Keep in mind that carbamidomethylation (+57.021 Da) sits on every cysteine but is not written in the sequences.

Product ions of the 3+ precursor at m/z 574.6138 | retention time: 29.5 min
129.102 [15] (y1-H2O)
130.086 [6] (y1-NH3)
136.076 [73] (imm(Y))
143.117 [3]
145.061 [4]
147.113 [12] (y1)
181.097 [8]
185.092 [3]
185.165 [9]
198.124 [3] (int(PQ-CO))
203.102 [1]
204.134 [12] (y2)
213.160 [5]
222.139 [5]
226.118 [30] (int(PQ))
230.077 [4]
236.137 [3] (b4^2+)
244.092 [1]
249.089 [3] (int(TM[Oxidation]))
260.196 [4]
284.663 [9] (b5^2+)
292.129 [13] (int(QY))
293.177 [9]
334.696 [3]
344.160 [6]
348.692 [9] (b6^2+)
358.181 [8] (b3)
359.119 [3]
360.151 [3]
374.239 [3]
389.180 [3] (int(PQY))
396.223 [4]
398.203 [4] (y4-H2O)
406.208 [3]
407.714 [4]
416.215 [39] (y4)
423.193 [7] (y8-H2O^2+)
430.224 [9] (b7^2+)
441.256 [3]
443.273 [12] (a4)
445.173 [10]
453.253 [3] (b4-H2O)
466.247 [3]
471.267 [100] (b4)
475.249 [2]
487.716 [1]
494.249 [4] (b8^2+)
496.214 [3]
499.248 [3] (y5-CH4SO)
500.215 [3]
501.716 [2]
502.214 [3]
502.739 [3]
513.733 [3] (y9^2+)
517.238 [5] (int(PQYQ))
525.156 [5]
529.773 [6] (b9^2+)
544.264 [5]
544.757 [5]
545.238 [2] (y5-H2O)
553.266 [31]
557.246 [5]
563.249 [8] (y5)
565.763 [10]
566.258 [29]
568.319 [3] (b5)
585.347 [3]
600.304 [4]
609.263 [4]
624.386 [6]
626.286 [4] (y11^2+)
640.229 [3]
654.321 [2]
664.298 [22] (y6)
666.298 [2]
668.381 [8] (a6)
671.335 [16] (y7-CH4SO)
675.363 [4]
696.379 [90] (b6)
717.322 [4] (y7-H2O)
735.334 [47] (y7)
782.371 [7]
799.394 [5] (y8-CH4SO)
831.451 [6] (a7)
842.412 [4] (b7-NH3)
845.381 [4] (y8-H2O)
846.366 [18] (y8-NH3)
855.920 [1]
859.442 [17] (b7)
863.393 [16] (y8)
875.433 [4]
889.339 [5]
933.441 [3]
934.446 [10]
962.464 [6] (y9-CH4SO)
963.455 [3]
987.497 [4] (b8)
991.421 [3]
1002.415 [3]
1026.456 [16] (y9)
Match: RNSLPQYQATM[Oxidation]PDGK 99%
PTMs: oxidation on M11; Formula: C72H116N22O25S; Precursor mass error: -0.4 ppm; Bond coverage: 11 of 14; Source protein: Zinc finger MYM-type protein 2 (ZMYM2, Q9UBW7); Protein positions: 589-603; Precursor neutral mass: 1720.820 Da

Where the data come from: Sample organism: Homo sapiens. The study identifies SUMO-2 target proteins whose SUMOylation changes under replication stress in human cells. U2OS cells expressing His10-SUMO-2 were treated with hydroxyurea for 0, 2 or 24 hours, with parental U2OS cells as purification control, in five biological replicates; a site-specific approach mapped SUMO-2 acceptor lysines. Conditions of this sample: strain: U2OS; treatment: hydroxyurea; time: 2 h; extract: His10-SUMO-2 conjugate purification (denaturing). Protein digestion was performed with trypsin. Which fragmentation method? HCD.